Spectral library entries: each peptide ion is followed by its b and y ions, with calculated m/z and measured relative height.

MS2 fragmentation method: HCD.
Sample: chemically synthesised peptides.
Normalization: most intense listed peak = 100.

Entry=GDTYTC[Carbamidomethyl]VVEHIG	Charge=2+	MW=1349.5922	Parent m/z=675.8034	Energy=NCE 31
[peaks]
Masse 173.056, Int. 15 (b2)
Masse 189.123, Int. 9 (y2)
Masse 274.103, Int. 59 (b3)
Masse 326.182, Int. 67 (y3)
Masse 327.184, Int. 6 (y6^2+)
Masse 437.167, Int. 4 (b4)
Masse 455.225, Int. 39 (y4)
Masse 457.724, Int. 6 (y8^2+)
Masse 538.214, Int. 8 (b5)
Masse 554.293, Int. 51 (y5)
Masse 653.362, Int. 30 (y6)
Masse 813.392, Int. 61 (y7)
Masse 914.440, Int. 100 (y8)
Masse 1077.503, Int. 18 (y9)
Masse 1178.551, Int. 3 (y10)

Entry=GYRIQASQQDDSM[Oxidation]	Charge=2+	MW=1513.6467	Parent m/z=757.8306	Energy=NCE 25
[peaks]
Masse 166.053, Int. 87 (y1)
Masse 253.085, Int. 100 (y2)
Masse 368.112, Int. 24 (y3)
Masse 377.193, Int. 39 (b3)
Masse 452.735, Int. 1 (b8^2+)
Masse 483.139, Int. 37 (y4)
Masse 490.277, Int. 27 (b4)
Masse 516.765, Int. 6 (b9^2+)
Masse 611.198, Int. 43 (y5)
Masse 618.336, Int. 90 (b5)
Masse 631.792, Int. 10 (b11^2+)
Masse 647.788, Int. 3 (y11^2+)
Masse 675.308, Int. 20 (b12^2+)
Masse 689.373, Int. 83 (b6)
Masse 739.256, Int. 19 (y6)
Masse 776.405, Int. 46 (b7)
Masse 826.288, Int. 32 (y7)
Masse 897.325, Int. 32 (y8)
Masse 904.464, Int. 73 (b8)
Masse 1025.384, Int. 10 (y9)
Masse 1032.522, Int. 68 (b9)
Masse 1138.468, Int. 8 (y10)
Masse 1147.549, Int. 44 (b10)
Masse 1262.576, Int. 65 (b11)
Masse 1294.569, Int. 2 (y11)
Masse 1349.608, Int. 41 (b12)

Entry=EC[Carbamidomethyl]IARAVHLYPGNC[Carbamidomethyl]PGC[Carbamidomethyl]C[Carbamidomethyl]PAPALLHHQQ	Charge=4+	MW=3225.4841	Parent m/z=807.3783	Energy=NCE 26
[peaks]
Masse 147.076, Int. 3 (y1)
Masse 275.130, Int. 4 (y4^2+)
Masse 275.135, Int. 4 (y2)
Masse 290.081, Int. 2 (b2)
Masse 331.672, Int. 1 (y5^2+)
Masse 388.214, Int. 2 (y6^2+)
Masse 412.194, Int. 13 (y3)
Masse 423.733, Int. 1 (y7^2+)
Masse 469.237, Int. 33 (b8^2+)
Masse 472.259, Int. 52 (y8^2+)
Masse 494.582, Int. 4 (b13^3+)
Masse 507.778, Int. 1 (y9^2+)
Masse 525.779, Int. 35 (b9^2+)
Masse 547.926, Int. 5 (b14^3+)
Masse 549.253, Int. 16 (y4)
Masse 556.304, Int. 20 (y10^2+)
Masse 580.277, Int. 3 (b15^3+)
Masse 599.284, Int. 14 (b16^3+)
Masse 607.311, Int. 36 (b10^2+)
Masse 630.303, Int. 2 (b5)
Masse 636.319, Int. 7 (y11^2+)
Masse 639.615, Int. 1 (y17^3+)
Masse 652.627, Int. 5 (b17^3+)
Masse 655.837, Int. 2 (b11^2+)
Masse 662.337, Int. 11 (y5)
Masse 671.966, Int. 19 (y18^3+)
Masse 684.348, Int. 4 (b12^2+)
Masse 701.340, Int. 1 (b6)
Masse 716.335, Int. 2 (y12^2+)
Masse 726.321, Int. 2 (y19^3+)
Masse 741.370, Int. 19 (b13^2+)
Masse 744.845, Int. 1 (y13^2+)
Masse 762.001, Int. 1 (b20^3+)
Masse 775.421, Int. 11 (y6)
Masse 793.372, Int. 18 (y14^2+)
Masse 800.408, Int. 11 (b7)
Masse 821.385, Int. 69 (b14^2+)
Masse 846.458, Int. 7 (y7)
Masse 873.387, Int. 3 (y15^2+)
Masse 898.422, Int. 21 (b16^2+)
Masse 930.409, Int. 2 (y16^2+)
Masse 937.467, Int. 9 (b8)
Masse 943.511, Int. 100 (y8)
Masse 958.919, Int. 3 (y17^2+)
Masse 978.437, Int. 18 (b17^2+)
Masse 1007.446, Int. 39 (y18^2+)
Masse 1027.479, Int. 1 (b27^3+)
Masse 1050.551, Int. 12 (b9)
Masse 1058.453, Int. 23 (b18^2+)
Masse 1088.977, Int. 6 (y19^2+)
Masse 1111.601, Int. 39 (y10)
Masse 1142.498, Int. 13 (b20^2+)
Masse 1213.615, Int. 30 (b10)
Masse 1226.542, Int. 2 (b22^2+)
Masse 1271.631, Int. 5 (y11)
Masse 1283.084, Int. 1 (b23^2+)
Masse 1585.736, Int. 1 (y14)

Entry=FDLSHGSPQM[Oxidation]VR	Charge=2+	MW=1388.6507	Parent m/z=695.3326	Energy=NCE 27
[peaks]
Masse 175.119, Int. 14 (y1)
Masse 263.103, Int. 18 (b2)
Masse 274.187, Int. 4 (y2)
Masse 376.187, Int. 9 (b3)
Masse 421.223, Int. 3 (y3)
Masse 463.219, Int. 8 (b4)
Masse 464.227, Int. 94 (y8^2+)
Masse 507.743, Int. 51 (y9^2+)
Masse 549.281, Int. 2 (y4)
Masse 558.743, Int. 2 (b10^2+)
Masse 564.285, Int. 78 (y10^2+)
Masse 600.278, Int. 30 (b5)
Masse 621.798, Int. 17 (y11^2+)
Masse 646.334, Int. 52 (y5)
Masse 657.299, Int. 20 (b6)
Masse 733.366, Int. 28 (y6)
Masse 744.331, Int. 31 (b7)
Masse 790.388, Int. 100 (y7)
Masse 927.447, Int. 26 (y8)
Masse 969.442, Int. 3 (b9)
Masse 1014.479, Int. 14 (y9)
Masse 1116.478, Int. 3 (b10)
Masse 1127.563, Int. 2 (y10)
Masse 1215.546, Int. 6 (b11)

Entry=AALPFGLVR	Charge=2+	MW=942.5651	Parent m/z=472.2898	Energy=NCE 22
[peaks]
Masse 143.081, Int. 7 (b2)
Masse 175.119, Int. 1 (y1)
Masse 256.166, Int. 22 (b3)
Masse 274.187, Int. 1 (y2)
Masse 296.184, Int. 1 (y5^2+)
Masse 344.711, Int. 100 (y6^2+)
Masse 353.218, Int. 1 (b4)
Masse 387.271, Int. 1 (y3)
Masse 401.253, Int. 38 (y7^2+)
Masse 436.771, Int. 1 (y8^2+)
Masse 444.293, Int. 4 (y4)
Masse 500.287, Int. 1 (b5)
Masse 557.308, Int. 1 (b6)
Masse 591.361, Int. 5 (y5)
Masse 670.392, Int. 1 (b7)
Masse 688.414, Int. 90 (y6)
Masse 769.461, Int. 1 (b8)
Masse 801.498, Int. 5 (y7)
Masse 872.535, Int. 1 (y8)

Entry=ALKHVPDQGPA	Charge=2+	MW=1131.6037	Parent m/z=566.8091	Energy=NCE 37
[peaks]
Masse 185.128, Int. 3 (b2)
Masse 187.108, Int. 100 (y2)
Masse 244.129, Int. 27 (y3)
Masse 313.223, Int. 3 (b3)
Masse 372.188, Int. 6 (y4)
Masse 381.219, Int. 1 (b7^2+)
Masse 450.282, Int. 10 (b4)
Masse 473.759, Int. 1 (b9^2+)
Masse 487.215, Int. 1 (y5)
Masse 549.351, Int. 45 (b5)
Masse 584.267, Int. 21 (y6)
Masse 646.404, Int. 1 (b6)
Masse 683.336, Int. 3 (y7)
Masse 761.430, Int. 4 (b7)
Masse 820.395, Int. 1 (y8)
Masse 889.489, Int. 4 (b8)
Masse 946.510, Int. 8 (b9)
Masse 948.490, Int. 3 (y9)